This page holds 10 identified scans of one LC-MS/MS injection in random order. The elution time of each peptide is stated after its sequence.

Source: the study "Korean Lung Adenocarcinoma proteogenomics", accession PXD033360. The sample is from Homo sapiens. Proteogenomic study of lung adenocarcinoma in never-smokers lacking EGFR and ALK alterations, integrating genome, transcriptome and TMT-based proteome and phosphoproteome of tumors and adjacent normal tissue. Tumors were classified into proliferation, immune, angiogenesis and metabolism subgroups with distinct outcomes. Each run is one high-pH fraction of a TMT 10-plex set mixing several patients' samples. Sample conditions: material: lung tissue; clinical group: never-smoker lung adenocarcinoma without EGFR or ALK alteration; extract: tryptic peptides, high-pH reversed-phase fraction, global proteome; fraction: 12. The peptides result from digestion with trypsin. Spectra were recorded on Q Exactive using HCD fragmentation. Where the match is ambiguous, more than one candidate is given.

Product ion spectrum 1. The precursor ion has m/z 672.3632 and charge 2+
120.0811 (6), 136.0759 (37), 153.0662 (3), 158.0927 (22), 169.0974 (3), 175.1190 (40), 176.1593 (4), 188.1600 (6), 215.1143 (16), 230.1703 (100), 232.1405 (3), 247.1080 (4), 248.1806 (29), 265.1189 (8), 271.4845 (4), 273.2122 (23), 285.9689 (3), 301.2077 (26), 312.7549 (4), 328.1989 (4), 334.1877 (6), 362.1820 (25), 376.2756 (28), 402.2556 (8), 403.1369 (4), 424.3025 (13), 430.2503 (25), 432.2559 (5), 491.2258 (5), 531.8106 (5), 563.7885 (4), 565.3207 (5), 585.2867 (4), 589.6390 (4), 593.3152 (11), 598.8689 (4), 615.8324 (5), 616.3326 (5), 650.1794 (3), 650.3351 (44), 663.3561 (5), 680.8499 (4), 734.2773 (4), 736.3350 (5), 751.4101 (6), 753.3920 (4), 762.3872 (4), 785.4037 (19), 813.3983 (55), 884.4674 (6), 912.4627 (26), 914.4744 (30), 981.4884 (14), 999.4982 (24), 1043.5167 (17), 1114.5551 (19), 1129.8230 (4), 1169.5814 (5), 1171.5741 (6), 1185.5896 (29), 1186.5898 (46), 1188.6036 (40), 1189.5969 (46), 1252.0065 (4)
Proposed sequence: (+229.16)-AEYGYVSLGR 99%
Ion assignments: 136.0759 is imm Y, 158.0927 is y1-NH3, 175.1190 is y1, 215.1143 is y2-NH3, 230.1703 is whole tag, 232.1405 is y2, 273.2122 is a1, 301.2077 is b1, 328.1989 is y3-NH3, 402.2556 is a2, 430.2503 is b2, 432.2559 is y4, 565.3207 is a3, 593.3152 is b3, 650.3351 is b4, 663.3561 is parent-H2O^2, 751.4101 is y7, 785.4037 is a5, 813.3983 is b5, 884.4674 is a6, 912.4627 is b6, 914.4744 is y8, 981.4884 is b7-H2O, 999.4982 is b7, 1043.5167 is y9
Recorded at 113.2 min

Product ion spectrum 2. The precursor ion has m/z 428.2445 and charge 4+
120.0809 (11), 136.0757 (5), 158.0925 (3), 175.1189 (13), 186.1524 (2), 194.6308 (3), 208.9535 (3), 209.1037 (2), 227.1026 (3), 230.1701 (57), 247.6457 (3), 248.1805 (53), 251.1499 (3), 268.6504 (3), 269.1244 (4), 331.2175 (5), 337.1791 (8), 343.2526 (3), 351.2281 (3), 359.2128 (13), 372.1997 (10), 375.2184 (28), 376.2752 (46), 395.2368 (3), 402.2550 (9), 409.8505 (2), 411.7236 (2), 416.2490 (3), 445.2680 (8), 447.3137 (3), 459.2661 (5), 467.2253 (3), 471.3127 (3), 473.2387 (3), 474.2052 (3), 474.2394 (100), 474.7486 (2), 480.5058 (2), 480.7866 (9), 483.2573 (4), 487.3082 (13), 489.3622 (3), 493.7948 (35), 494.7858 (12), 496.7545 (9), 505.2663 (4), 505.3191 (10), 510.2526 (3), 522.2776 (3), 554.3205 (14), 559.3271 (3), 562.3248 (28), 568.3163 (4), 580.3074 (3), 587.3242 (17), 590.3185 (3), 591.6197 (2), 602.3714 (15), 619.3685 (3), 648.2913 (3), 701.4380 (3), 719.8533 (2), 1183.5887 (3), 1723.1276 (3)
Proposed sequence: (+229.16)-EDLHERVPEK(+229.16) 99%
Ion assignments: 227.1026 is PE internal, 230.1701 is whole tag, 251.1499 is LH internal, 331.2175 is a1, 337.1791 is b6^3, 359.2128 is b1, 375.2184 is y7^3, 376.2752 is y1, 474.2394 is b2, 487.3082 is y2-H2O, 493.7948 is y6^2, 496.7545 is b6-NH3^2, 505.2663 is b6^2, 505.3191 is y2, 522.2776 is HERV internal, 559.3271 is a3, 562.3248 is y7^2, 587.3242 is b3, 602.3714 is y3, 701.4380 is y4
Recorded at 74.3 min

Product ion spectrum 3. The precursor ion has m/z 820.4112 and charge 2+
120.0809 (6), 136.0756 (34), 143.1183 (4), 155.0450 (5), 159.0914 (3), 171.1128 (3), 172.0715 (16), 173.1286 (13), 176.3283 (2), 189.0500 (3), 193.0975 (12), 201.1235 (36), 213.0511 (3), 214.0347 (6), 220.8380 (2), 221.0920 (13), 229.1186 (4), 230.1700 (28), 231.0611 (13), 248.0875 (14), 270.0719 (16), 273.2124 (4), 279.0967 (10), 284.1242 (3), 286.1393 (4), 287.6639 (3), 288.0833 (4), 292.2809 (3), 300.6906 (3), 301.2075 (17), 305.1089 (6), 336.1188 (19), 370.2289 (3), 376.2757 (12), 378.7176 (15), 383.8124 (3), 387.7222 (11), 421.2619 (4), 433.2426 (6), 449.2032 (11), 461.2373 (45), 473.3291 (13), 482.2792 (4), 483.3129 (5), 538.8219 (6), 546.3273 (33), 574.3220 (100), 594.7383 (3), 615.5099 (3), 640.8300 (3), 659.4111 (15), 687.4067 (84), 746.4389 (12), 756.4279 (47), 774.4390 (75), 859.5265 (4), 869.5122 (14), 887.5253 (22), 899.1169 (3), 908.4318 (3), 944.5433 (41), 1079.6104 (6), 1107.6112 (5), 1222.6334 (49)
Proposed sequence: (+229.16)-AC(+57.02)LISLGYDIGND 99%
Ion assignments: 136.0756 is imm Y, 143.1183 is LG-CO internal, 171.1128 is LG internal, 172.0715 is GN internal, 173.1286 is IS-CO internal, 193.0975 is GY-CO internal, 201.1235 is IS internal, 221.0920 is GY internal, 229.1186 is DI internal, 230.1700 is whole tag, 231.0611 is y2-NH3, 248.0875 is y2, 273.2124 is a1, 279.0967 is YD internal, 286.1393 is DIG internal, 288.0833 is y3-NH3, 301.2075 is b1, 305.1089 is y3, 336.1188 is GYD internal, 433.2426 is a2, 449.2032 is LGYD internal, 461.2373 is b2, 546.3273 is a3, 574.3220 is b3, 659.4111 is a4, 687.4067 is b4, 746.4389 is a5, 756.4279 is b5-H2O, 774.4390 is b5, 859.5265 is a6, 869.5122 is b6-H2O, 887.5253 is b6, 944.5433 is b7, 1079.6104 is a8, 1107.6112 is b8, 1222.6334 is b9
Recorded at 165.8 min

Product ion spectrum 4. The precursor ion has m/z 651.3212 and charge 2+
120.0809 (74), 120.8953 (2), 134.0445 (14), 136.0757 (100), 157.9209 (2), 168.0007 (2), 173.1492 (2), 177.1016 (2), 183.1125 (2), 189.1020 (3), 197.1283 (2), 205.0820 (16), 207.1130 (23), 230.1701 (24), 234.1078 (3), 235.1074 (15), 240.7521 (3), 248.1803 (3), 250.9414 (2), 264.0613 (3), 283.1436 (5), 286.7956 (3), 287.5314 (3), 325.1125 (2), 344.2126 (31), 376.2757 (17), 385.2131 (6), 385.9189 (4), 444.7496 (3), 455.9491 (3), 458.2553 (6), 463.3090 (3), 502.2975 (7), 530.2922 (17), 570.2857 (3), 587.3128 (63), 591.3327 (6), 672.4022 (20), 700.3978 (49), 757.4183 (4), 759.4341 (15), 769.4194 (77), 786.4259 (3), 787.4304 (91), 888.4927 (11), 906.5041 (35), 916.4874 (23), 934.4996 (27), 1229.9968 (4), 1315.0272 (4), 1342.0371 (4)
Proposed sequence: (+229.16)-NWGLSFYAD 99%
Ion assignments: 120.0809 is imm F, 134.0445 is y1, 136.0757 is imm Y, 205.0820 is y2, 207.1130 is SF-CO internal, 230.1701 is whole tag, 235.1074 is SF internal, 344.2126 is b1, 502.2975 is a2, 530.2922 is b2, 570.2857 is b3-NH3, 587.3128 is b3, 672.4022 is a4, 700.3978 is b4, 759.4341 is a5, 769.4194 is b5-H2O, 787.4304 is b5, 906.5041 is a6, 916.4874 is b6-H2O, 934.4996 is b6
Recorded at 166.6 min

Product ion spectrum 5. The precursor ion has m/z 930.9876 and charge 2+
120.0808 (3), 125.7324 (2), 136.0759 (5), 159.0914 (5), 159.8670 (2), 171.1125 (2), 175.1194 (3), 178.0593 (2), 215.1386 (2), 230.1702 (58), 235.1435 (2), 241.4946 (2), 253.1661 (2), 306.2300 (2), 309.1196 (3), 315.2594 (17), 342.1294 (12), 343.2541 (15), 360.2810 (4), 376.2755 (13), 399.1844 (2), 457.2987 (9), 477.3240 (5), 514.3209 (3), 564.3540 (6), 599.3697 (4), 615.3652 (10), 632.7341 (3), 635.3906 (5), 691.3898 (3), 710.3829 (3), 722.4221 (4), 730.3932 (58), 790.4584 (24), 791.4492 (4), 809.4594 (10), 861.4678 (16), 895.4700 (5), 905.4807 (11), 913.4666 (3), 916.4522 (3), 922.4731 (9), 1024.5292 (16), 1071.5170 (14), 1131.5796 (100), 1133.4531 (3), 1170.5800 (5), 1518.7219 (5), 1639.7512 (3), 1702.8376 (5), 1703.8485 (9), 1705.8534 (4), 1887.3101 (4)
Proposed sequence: (+229.16)-LNGTDPEDVIRNAFA 99%
Ion assignments: 120.0808 is imm F, 230.1702 is whole tag, 315.2594 is a1, 342.1294 is DPE internal, 343.2541 is b1, 457.2987 is b2, 514.3209 is b3, 615.3652 is b4, 691.3898 is y6, 710.3829 is PEDVIR internal, 730.3932 is b5, 790.4584 is y7, 905.4807 is y8, 922.4731 is parent-NH3^2, 1071.5170 is b8, 1131.5796 is y10, 1170.5800 is b9, 1518.7219 is y14
Recorded at 160.2 min

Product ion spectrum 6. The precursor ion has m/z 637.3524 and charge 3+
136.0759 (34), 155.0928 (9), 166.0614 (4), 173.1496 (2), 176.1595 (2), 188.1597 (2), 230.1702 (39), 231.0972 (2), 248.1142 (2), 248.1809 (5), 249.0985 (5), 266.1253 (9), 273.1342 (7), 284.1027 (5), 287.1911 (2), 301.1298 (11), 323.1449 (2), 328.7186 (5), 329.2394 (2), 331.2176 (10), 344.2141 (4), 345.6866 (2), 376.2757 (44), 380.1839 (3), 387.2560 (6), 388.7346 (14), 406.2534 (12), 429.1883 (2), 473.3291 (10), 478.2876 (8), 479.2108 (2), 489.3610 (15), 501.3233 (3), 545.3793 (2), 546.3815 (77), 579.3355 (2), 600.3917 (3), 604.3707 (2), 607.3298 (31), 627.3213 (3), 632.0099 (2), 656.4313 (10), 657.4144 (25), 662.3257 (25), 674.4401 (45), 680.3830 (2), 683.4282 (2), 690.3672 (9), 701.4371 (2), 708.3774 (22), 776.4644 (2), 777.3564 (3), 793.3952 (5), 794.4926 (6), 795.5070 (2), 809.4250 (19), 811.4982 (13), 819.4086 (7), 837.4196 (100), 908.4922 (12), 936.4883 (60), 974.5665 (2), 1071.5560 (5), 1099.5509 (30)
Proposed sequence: (+229.16)-TFETEVYHQGLK(+229.16) 99%
Ion assignments: 136.0759 is imm Y, 230.1702 is whole tag, 231.0972 is ET internal, 266.1253 is HQ internal, 273.1342 is YH-CO internal, 301.1298 is YH internal, 323.1449 is HQG internal, 331.2176 is b1, 376.2757 is y1, 406.2534 is y5^2, 429.1883 is YHQ internal, 478.2876 is b2, 489.3610 is y2, 546.3815 is y3, 579.3355 is a3, 607.3298 is b3, 656.4313 is y4-H2O, 657.4144 is y4-NH3, 674.4401 is y4, 680.3830 is a4, 690.3672 is b4-H2O, 708.3774 is b4, 809.4250 is a5, 811.4982 is y5, 819.4086 is b5-H2O, 837.4196 is b5, 908.4922 is a6, 936.4883 is b6, 974.5665 is y6, 1071.5560 is a7, 1099.5509 is b7
Recorded at 110.9 min

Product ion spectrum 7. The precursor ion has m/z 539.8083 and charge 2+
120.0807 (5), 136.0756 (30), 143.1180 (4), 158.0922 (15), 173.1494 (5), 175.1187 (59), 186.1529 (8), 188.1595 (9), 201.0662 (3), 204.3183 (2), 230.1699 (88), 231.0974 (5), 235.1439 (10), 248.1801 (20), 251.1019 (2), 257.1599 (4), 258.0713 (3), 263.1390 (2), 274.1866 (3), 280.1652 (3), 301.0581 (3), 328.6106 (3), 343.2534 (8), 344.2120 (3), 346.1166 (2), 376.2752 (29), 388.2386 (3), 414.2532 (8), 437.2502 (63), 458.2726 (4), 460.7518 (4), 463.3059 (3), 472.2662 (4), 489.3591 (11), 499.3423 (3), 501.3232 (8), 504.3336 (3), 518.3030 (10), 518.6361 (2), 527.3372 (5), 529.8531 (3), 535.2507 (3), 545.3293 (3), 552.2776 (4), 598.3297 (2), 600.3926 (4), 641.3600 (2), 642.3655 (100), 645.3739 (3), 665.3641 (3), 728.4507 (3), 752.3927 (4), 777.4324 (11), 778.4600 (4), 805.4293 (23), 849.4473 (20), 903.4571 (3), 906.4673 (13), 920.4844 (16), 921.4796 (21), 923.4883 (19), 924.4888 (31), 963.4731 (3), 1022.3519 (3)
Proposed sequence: (+229.16)-PSIDYVR 99%
Ion assignments: 136.0756 is imm Y, 158.0922 is y1-NH3, 175.1187 is y1, 230.1699 is whole tag, 235.1439 is YV-CO internal, 257.1599 is y2-NH3, 263.1390 is YV internal, 274.1866 is y2, 414.2532 is b2, 437.2502 is y3, 499.3423 is a3, 527.3372 is b3, 535.2507 is y4-NH3, 552.2776 is y4, 642.3655 is b4, 665.3641 is y5, 752.3927 is y6, 777.4324 is a5, 805.4293 is b5
Recorded at 97.7 min

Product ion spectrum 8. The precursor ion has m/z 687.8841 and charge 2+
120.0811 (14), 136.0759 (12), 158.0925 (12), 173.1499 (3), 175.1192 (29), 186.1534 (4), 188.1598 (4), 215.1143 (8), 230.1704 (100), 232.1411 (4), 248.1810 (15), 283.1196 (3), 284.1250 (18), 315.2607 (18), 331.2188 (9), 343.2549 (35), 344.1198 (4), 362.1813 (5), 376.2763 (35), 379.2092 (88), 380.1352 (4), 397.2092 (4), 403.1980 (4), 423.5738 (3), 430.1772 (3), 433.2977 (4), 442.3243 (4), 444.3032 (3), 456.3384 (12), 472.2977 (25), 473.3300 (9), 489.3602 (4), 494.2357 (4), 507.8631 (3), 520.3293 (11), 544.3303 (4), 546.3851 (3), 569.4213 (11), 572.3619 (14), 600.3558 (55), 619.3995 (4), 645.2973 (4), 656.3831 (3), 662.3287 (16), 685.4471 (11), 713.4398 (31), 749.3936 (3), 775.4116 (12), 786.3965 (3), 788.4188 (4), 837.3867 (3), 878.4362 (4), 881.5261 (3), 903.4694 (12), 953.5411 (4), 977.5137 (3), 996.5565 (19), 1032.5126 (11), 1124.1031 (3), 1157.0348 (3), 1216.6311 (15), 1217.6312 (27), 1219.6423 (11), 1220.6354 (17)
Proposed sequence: (+229.16)-LQ(+0.98)QLPADFGR 99%
Ion assignments: 120.0811 is imm F, 158.0925 is y1-NH3, 175.1192 is y1, 215.1143 is y2-NH3, 230.1704 is whole tag, 232.1411 is y2, 284.1250 is PAD internal, 315.2607 is a1, 343.2549 is b1, 362.1813 is y3-NH3, 379.2092 is y3, 397.2092 is LPAD internal, 444.3032 is a2, 472.2977 is b2, 494.2357 is y4, 572.3619 is a3, 600.3558 is b3, 645.2973 is y6-NH3, 662.3287 is y6, 685.4471 is a4, 713.4398 is b4, 775.4116 is y7, 881.5261 is b6, 903.4694 is y8, 996.5565 is b7, 1032.5126 is y9
Recorded at 135.0 min

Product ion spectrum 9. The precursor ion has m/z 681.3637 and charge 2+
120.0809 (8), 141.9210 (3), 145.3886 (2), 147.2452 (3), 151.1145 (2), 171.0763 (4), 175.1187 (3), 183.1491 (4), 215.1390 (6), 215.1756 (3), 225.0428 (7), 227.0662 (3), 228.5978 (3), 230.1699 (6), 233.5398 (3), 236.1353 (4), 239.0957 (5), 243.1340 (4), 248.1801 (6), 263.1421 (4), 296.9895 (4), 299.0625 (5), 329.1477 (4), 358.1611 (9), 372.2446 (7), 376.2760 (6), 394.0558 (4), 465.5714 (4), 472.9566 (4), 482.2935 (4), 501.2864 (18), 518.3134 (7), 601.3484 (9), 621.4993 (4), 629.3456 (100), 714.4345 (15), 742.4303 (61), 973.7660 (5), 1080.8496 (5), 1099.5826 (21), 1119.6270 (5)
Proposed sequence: (+229.16)-AAEQILEDMI 98%
Ion assignments: 215.1390 is LE-CO internal, 230.1699 is whole tag, 243.1340 is LE internal, 263.1421 is y2, 329.1477 is AEQ internal, 358.1611 is LED internal, 372.2446 is b2, 501.2864 is b3, 601.3484 is a4, 629.3456 is b4, 714.4345 is a5, 742.4303 is b5, 1099.5826 is b8
Recorded at 174.4 min

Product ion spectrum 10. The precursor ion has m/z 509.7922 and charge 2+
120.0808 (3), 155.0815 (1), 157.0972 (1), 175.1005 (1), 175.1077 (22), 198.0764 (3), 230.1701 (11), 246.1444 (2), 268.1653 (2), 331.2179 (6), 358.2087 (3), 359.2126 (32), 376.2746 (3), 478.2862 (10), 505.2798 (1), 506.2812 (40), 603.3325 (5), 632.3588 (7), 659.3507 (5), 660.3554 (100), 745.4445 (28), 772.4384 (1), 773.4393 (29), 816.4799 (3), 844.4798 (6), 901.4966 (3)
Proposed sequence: (+229.16)-EFPGLAGV 99%
Ion assignments: 120.0808 is imm F, 155.0815 is PG internal, 157.0972 is y2-H2O, 175.1077 is y2, 230.1701 is whole tag, 246.1444 is y3, 268.1653 is PGL internal, 331.2179 is a1, 359.2126 is b1, 478.2862 is a2, 506.2812 is b2, 603.3325 is b3, 632.3588 is a4, 660.3554 is b4, 745.4445 is a5, 773.4393 is b5, 816.4799 is a6, 844.4798 is b6, 901.4966 is b7
Recorded at 158.1 min